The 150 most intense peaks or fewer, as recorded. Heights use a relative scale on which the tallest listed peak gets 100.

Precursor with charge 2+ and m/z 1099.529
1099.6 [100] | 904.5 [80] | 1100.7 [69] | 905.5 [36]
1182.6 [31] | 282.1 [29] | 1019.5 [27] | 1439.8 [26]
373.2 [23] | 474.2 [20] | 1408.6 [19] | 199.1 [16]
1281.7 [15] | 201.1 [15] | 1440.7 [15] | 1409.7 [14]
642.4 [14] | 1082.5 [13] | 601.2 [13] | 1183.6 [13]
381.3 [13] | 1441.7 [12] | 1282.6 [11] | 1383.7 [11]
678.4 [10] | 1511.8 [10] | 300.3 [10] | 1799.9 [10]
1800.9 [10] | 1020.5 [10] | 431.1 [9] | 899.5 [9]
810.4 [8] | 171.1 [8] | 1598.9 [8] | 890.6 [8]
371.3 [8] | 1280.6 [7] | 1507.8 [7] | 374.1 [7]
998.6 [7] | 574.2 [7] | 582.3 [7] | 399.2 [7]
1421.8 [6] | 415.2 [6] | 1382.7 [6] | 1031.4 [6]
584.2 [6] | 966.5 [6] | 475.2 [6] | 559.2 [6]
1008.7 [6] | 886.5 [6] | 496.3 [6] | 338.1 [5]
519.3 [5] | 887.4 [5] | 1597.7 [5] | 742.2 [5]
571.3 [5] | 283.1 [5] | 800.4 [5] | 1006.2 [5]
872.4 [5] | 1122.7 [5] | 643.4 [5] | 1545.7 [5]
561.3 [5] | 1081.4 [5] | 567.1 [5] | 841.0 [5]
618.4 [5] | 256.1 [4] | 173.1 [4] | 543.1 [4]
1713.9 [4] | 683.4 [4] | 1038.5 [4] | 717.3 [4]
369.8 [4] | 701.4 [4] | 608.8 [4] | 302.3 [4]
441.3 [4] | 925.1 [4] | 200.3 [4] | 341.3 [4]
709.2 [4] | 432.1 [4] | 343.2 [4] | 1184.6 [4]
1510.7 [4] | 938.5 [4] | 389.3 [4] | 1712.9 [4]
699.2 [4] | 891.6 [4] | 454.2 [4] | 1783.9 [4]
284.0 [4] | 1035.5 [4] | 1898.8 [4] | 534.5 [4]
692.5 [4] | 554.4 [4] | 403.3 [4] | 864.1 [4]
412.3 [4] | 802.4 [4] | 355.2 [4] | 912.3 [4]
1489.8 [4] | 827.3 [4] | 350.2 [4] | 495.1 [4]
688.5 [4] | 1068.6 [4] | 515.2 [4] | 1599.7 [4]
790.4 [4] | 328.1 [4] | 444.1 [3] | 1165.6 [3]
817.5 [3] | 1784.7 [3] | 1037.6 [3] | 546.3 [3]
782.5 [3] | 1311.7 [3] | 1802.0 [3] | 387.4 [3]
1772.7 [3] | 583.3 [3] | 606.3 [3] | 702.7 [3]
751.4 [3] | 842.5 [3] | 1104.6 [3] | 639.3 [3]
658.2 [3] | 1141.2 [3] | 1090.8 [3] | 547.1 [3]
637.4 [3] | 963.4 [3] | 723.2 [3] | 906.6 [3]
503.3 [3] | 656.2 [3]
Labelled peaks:
  373.2 y3 +PEK
  474.2 y4 +T
  678.4 y6 +GF
  904.5 y8 +PE
  1019.5 y9 +D
  1182.6 y10 +Y
  1281.7 y11 +V
  1382.7 y12 +T
  1439.8 y13 +G
  1510.7 y14 +A
  1597.7 y15 +S
  1799.9 y17 +SD
  1898.8 y18 +V
  199.1 b2 +VV
  300.3 b3 +T
  399.2 b4 +V
  601.2 b6 +SD
  688.5 b7 +S
  355.2 y3-H2O
  886.5 y8-H2O
  1165.6 y10-NH3
  1421.8 y13-H2O
  282.1 b3-H2O
  381.3 b4-H2O
  899.5 b10-H2O
  998.6 b11-H2O
  171.1 a2
  371.3 a4
  374.1 y3 M+1
  475.2 y4 M+1
  905.5 y8 M+1
  1020.5 y9 M+1
  1183.6 y10 M+1
  1282.6 y11 M+1
  1440.7 y13 M+1
  1800.9 y17 M+1
Candidate peptides:
1) VVTVSDSAGTVYDPEGFTPEK, very strong
Molecular formula: C97H148N22O36 | Calculated monoisotopic mass: 2197.0427 Da | Share of listed intensity explained: 41% | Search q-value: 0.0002 | Observed mass: 2197.043 Da

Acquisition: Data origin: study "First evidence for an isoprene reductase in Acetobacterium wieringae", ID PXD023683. The sample: organism: enrichment culture (Acetobacterium wieringae and Comamonas sp.); material: cells; medium: H2/bicarbonate minimal medium; treatment: no isoprene; time: 10 days. The digesting enzyme was trypsin. MS instrument: Orbitrap Fusion Lumos | fragmentation: HCD. Fragment masses are of low resolution, good to about 0.5 m/z.